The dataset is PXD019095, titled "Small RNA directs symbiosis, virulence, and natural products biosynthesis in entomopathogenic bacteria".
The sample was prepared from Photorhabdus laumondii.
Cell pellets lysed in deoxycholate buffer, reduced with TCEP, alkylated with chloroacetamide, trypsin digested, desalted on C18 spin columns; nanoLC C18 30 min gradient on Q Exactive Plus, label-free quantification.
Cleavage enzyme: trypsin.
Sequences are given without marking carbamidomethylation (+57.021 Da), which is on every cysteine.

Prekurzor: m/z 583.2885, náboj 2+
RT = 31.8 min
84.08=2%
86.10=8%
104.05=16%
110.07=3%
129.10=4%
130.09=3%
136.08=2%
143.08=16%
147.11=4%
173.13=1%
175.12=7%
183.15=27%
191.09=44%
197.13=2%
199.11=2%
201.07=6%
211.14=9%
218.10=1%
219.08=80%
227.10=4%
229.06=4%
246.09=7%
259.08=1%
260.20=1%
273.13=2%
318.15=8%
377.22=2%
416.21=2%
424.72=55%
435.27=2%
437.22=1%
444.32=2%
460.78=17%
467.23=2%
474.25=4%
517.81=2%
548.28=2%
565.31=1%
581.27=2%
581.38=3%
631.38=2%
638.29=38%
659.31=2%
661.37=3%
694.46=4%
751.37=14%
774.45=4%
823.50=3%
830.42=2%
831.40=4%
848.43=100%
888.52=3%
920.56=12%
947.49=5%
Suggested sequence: SMVPIGNYER - almost certain
Formula: C50H80N14O16S
Precursor error: +2.3 ppm
Bonds covered: 7 of 9
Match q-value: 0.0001
What each peak is: y1+ (175.12), y3+ (467.23), y4+ (581.27), y5+ (638.29), y6+ (751.37), y7+ (848.43), y7++ (424.72), y8+ (947.49), y8++ (474.25), b2+ (219.08), b3+ (318.15), y7-H2O+ (830.42), y7-NH3+ (831.40), y7-NH3++ (416.21), b2-H2O+ (201.07), a2+ (191.09), int(PI-CO) (183.15), int(VP) (197.13), int(PI) (211.14), Imm-L/I (86.10), Imm-M (104.05), Imm-Y (136.08)
Probably mixed in: MNPELHALIK (2+), giving y1+ (147.11), b2+ (246.09), y2+ (260.20), y4+ (444.32), y5+ (581.38), y6+ (694.46), y7+ (823.50), y8+ (920.56)